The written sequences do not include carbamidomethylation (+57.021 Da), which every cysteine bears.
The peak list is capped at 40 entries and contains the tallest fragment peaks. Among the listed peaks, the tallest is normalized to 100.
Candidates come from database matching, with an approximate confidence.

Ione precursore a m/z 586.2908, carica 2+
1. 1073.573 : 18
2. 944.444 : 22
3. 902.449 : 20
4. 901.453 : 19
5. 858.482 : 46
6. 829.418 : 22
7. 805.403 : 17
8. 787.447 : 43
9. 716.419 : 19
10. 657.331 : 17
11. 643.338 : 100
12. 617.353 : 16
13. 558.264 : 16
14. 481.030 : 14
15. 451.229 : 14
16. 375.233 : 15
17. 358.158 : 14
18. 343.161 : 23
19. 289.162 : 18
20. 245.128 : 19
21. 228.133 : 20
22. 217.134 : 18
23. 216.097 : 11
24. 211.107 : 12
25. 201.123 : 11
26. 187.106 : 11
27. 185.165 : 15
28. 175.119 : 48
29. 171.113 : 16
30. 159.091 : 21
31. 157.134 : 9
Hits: {"LNDWPELER": 0.99}
Modified residues: none | Calculated mass: 1170.5669 Da | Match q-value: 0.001 | Organism: Pseudomonas aeruginosa
Matched peaks: 159.091 is imm W, 175.119 is y1, 211.107 is b2-NH3, 228.133 is b2, 343.161 is b3, 643.338 is y5, 829.418 is y6, 944.444 is y7

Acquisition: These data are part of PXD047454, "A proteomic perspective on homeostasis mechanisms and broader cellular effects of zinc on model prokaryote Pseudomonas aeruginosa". Sample organism: Pseudomonas aeruginosa PAO1. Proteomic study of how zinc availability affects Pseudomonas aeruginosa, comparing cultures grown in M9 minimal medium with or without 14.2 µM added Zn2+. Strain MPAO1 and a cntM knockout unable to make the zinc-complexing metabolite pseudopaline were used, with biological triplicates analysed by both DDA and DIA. Experimental condition: material: cells; medium: M9 minimal medium; time: 16 h (mid-log phase). Proteolysis was carried out with trypsin. For these measurements the instrument was Q Exactive.